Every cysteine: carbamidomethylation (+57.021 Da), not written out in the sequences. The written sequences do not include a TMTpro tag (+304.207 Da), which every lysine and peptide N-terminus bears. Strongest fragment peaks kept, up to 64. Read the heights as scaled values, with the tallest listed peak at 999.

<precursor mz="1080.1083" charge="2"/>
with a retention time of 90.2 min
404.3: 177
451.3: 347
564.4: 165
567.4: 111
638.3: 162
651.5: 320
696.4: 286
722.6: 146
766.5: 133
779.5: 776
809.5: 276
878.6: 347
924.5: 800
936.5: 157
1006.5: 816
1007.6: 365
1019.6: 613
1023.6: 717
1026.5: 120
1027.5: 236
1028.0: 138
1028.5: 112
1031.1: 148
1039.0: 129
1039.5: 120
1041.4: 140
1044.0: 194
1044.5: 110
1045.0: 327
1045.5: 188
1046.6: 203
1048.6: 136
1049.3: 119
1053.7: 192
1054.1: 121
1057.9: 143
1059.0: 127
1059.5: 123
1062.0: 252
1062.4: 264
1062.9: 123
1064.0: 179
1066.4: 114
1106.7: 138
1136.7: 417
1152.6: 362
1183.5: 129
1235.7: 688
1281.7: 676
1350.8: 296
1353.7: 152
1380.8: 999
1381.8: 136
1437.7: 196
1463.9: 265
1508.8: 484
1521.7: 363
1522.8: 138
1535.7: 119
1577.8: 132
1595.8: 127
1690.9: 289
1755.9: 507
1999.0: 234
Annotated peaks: 404.3 b1, 451.3 y1, 564.4 y2, 567.4 b2, 651.5 y3, 696.4 b3, 722.6 y4, 779.5 y5, 809.5 b4, 878.6 y6, 924.5 b5, 1007.6 y7, 1023.6 b6, 1136.7 y8, 1152.6 b7, 1235.7 y9, 1281.7 b8, 1350.8 y10, 1380.8 b9, 1381.8 b9 M+1, 1437.7 b10, 1463.9 y11, 1508.8 b11, 1577.8 b12-H2O, 1595.8 b12, 1690.9 b13-H2O, 1755.9 y13
Assignment: VYELDVEEVGASLK
Confidence in the match: near certain
Could also be: none
Molecular formula: C85[13C]14H161N17[15N]4O31
Precursor error: +0.1 ppm
Intensity explained: 59%
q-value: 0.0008
Taxon: Streptomyces formicae
Precursor neutral mass: 2158.202 Da
Stretches of unproven order: none

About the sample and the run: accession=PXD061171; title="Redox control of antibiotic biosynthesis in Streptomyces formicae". Species sampled: Streptomyces formicae. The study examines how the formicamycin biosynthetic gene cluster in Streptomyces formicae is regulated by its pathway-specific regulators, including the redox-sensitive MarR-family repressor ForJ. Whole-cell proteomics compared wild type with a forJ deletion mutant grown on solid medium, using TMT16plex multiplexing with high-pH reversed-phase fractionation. The protease here was trypsin. Note that the data were acquired on Orbitrap Eclipse with CID fragmentation. Fragment tolerance: 0.5 m/z.